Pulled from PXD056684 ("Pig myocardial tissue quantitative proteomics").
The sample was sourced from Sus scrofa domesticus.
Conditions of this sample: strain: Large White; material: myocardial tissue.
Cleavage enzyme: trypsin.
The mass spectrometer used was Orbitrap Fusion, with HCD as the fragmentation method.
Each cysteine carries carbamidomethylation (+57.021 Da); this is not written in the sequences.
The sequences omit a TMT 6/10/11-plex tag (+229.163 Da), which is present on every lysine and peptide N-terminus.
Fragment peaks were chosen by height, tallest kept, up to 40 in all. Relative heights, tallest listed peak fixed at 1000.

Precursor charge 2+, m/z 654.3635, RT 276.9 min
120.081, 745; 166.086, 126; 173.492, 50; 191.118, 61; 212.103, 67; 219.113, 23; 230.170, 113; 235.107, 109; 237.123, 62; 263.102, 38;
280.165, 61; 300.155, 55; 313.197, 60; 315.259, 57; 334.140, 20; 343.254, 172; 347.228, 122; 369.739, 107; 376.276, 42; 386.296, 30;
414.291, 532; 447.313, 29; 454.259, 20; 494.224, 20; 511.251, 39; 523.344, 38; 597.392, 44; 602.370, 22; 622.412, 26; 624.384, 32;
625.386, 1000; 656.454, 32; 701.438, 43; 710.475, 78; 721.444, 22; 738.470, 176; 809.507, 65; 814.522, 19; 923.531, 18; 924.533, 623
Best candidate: IAPNLADFAF
Confidence: confident
Modifications: only the fixed ones
Chemical formula: C60[13C]4H95N12[15N]O16
Backbone bonds with an ion: 8 of 9
Residues whose order the peaks leave open: P3-N4
Ion assignments:
m/z 166.086: y1
m/z 237.123: y2
m/z 343.254: b1
m/z 414.291: b2
m/z 625.386: b4
m/z 738.470: b5
m/z 809.507: b6
m/z 924.533: b7
m/z 219.113: y2-H2O
m/z 721.444: b5-NH3
m/z 315.259: a1
m/z 386.296: a2
m/z 597.392: a4
m/z 710.475: a5
m/z 212.103: PN internal
m/z 235.107: DF-CO internal
m/z 263.102: DF internal
m/z 300.155: LAD internal
m/z 334.140: ADF internal
m/z 511.251: PNLAD internal
m/z 120.081: immonium F
m/z 230.170: whole tag